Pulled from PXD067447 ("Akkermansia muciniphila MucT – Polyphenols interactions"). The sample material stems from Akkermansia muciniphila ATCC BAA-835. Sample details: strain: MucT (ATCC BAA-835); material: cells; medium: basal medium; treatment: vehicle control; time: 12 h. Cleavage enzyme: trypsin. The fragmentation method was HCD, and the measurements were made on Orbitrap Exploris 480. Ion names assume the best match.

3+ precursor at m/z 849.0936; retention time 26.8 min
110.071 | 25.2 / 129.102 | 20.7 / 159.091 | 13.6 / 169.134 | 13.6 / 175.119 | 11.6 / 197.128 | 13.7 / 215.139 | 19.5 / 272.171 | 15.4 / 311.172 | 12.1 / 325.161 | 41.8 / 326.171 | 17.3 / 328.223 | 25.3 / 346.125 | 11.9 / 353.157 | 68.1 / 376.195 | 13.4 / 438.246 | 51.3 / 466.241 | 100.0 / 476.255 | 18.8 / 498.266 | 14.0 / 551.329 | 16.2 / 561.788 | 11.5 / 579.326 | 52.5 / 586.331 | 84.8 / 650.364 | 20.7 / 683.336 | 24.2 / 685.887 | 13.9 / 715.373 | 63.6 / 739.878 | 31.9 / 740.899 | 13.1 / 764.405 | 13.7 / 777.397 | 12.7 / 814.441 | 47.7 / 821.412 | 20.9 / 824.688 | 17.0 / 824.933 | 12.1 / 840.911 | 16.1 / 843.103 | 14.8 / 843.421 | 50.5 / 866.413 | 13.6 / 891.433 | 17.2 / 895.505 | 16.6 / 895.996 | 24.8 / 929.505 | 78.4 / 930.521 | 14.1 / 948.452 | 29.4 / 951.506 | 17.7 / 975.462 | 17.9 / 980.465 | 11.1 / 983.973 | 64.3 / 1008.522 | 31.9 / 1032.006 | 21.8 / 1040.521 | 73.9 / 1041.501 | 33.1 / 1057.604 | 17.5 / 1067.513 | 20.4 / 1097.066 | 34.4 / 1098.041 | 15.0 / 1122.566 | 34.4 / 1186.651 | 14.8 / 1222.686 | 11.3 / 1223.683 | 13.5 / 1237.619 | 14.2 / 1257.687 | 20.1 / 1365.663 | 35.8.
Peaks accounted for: 110.071 imm. H | 159.091 imm. W | 175.119 y(1) | 325.161 a(4) | 326.171 int. VEP | 353.157 b(4) | 376.195 y(4) | 438.246 a(5) | 466.241 b(5) | 476.255 y(9) 2+ | 551.329 a(6) | 561.788 y(11) 2+ | 579.326 b(6) | 586.331 y(6) | 650.364 b(7) | 683.336 y(13) 2+ | 715.373 y(7) | 739.878 y(14) 2+ | 764.405 b(8) | 777.397 y(22) 3+ | 814.441 y(8) | 840.911 y(16) 2+ | 843.421 precursor-NH3 3+ | 866.413 b(17) 2+ | 891.433 y(17) 2+ | 948.452 y(18) 2+ | 951.506 y(9) | 975.462 y(19)-NH3 2+ | 980.465 b(19) 2+ | 983.973 y(19) 2+ | 1008.522 y(10) | 1032.006 y(20)-NH3 2+ | 1040.521 y(20) 2+ | 1067.513 b(11) | 1097.066 y(21) 2+ | 1122.566 y(11) | 1237.619 b(13) | 1365.663 y(13)
Sequence: GTGHIIANTSDIGWNGHVEPLGGSR (99%)
Mods: none
Molecular formula: C109H169N35O36
Precursor mass error: +4.7 ppm
Share of listed intensity explained: 71%
Bonds covered: 18 of 24
Protein's organism: Akkermansia muciniphila
Another precursor seems to contribute: TLIIAEKPSVATDLAR (2+), giving 215.139 b(2) | 328.223 b(3) | 929.505 y(9) | 1057.604 y(10) | 1186.651 y(11) | 1257.687 y(12)